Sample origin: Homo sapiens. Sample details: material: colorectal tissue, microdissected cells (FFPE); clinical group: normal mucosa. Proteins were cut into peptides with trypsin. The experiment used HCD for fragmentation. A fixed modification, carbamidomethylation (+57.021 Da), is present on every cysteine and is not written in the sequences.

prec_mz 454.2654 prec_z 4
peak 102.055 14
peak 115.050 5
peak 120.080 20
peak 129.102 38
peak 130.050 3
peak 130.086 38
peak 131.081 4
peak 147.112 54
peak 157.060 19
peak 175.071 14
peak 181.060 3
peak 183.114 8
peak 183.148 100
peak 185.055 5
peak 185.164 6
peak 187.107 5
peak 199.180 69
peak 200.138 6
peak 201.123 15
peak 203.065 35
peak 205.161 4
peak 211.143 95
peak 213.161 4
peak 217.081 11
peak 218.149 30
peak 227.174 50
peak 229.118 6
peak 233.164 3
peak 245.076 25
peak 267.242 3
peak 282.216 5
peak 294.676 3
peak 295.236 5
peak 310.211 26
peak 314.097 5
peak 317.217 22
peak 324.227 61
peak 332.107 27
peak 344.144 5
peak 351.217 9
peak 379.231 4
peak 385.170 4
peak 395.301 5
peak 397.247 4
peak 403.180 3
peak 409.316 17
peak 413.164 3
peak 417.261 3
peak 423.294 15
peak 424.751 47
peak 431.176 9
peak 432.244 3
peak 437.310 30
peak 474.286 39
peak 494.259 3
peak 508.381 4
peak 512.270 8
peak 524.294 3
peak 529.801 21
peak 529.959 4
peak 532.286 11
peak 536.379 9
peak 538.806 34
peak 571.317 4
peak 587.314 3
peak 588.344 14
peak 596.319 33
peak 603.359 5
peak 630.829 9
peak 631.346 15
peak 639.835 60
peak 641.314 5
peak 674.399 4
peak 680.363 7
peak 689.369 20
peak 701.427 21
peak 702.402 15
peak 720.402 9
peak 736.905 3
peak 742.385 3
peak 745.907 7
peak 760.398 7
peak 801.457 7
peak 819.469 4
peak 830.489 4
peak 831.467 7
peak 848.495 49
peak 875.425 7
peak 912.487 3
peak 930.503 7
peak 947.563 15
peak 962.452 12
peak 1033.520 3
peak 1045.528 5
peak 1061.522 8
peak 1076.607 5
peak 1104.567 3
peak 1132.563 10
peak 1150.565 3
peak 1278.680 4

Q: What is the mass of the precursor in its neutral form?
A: From (m/z − 1.00728) × 4 we get 1813.032 Da.

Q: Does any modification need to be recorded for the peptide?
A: The answer is no.

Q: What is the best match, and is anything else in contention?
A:
1. LLPLVSDEVFIRDVAK (prob. 0.99)

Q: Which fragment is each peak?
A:
Imm-E: 102.055
Imm-F: 120.080
y1-H2O: 129.102
y1-NH3: 130.086
y1: 147.112
int(SD-CO): 175.071
int(LP-CO): 183.148
int(SD-H2O): 185.055
int(LV-CO): 185.164
int(VS): 187.107
a2: 199.180
y2-H2O: 200.138
y2-NH3: 201.123
int(SD): 203.065
int(LP): 211.143
int(LV): 213.161
int(DE-CO): 217.081
y2: 218.149
b2: 227.174
int(EV): 229.118
int(DE): 245.076
y5++: 294.676
int(PLV): 310.211
int(SDE-H2O): 314.097
y3: 317.217
b3: 324.227
int(SDE): 332.107
int(DEV): 344.144
y6++: 351.217
a4: 409.316
int(FIR): 417.261
int(LPLV): 423.294
y7++: 424.751
int(VSDE): 431.176
y4: 432.244
b4: 437.310
y8++: 474.286
a5: 508.381
int(PLVSD): 512.270
y9-H2O++: 529.801
y14+++: 529.959
int(FIRD): 532.286
b5: 536.379
y9++: 538.806
y5-NH3: 571.317
y10-H2O++: 587.314
y5: 588.344
y10++: 596.319
y11-H2O++: 630.829
y11++: 639.835
int(PLVSDE): 641.314
y12-H2O++: 680.363
y12++: 689.369
y6: 701.427
y13-H2O++: 736.905
y13++: 745.907
y7-H2O: 830.489
y7-NH3: 831.467
y7: 848.495
y8: 947.563
y9: 1076.607

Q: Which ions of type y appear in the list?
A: y1, y2, y3, y4, y5, y6, y7, y8, y9, y10, y11, y12, y13 and y14.

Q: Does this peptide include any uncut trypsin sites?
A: The count is 1, after R12.

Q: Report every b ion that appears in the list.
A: b2, b3, b4 and b5.

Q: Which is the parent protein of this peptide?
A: Glycogen phosphorylase, brain form (PYGB, P11216), residues 522 to 537.